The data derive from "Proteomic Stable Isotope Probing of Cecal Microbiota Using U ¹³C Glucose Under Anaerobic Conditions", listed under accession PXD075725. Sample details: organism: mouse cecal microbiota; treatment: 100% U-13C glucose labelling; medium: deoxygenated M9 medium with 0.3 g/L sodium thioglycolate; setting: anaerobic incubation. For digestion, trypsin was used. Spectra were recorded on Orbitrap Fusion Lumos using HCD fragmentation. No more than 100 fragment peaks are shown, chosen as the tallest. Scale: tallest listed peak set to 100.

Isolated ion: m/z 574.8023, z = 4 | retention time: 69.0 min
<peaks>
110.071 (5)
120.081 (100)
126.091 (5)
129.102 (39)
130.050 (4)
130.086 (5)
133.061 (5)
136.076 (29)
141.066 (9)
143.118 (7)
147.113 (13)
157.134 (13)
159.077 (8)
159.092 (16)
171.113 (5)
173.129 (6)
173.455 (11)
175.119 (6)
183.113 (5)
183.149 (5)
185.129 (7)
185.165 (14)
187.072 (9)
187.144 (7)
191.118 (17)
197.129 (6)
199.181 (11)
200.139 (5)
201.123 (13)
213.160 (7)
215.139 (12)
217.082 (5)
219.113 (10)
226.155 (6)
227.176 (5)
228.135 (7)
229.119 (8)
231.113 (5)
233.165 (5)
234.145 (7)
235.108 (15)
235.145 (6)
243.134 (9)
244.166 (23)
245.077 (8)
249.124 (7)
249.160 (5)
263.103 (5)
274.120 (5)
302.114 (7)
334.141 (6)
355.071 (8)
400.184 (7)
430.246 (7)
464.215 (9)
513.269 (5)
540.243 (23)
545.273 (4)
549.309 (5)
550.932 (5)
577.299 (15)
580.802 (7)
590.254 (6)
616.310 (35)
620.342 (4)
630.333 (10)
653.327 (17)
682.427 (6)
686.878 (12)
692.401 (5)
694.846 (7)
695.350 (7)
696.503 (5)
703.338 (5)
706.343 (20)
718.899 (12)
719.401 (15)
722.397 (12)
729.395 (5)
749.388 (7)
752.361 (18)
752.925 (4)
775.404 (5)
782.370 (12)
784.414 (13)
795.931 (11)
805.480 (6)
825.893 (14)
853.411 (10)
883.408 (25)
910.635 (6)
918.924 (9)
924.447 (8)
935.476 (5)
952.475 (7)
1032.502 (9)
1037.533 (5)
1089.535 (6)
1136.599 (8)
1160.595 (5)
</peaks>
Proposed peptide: KGYDIEFALVKESSIGEWPK
Assignment confidence: 99%
Elemental formula: C107H162N24O32
Calculated monoisotopic mass: 2295.1787 Da
Precursor error: +0.6 ppm
Share of listed intensity explained: 41%
Backbone bonds with an ion: 13 of 19
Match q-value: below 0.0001
Precursor neutral mass: 2295.180 Da
Assigned peaks:
  120.081 F immonium
  129.102 y1-H2O
  130.086 y1-NH3
  136.076 Y immonium
  147.113 y1
  159.092 W immonium
  226.155 y2-H2O
  244.166 y2
  430.246 y3
  464.215 b4
  577.299 b5
  580.802 y10²⁺
  616.310 y5
  630.333 y11²⁺
  686.878 y12²⁺
  706.343 b6
  722.397 y13²⁺
  729.395 y6
  775.404 b14-H2O²⁺
  795.931 y14²⁺
  853.411 b7
  924.447 b8
  1032.502 y9
  1037.533 b9
  1136.599 b10
  1160.595 y10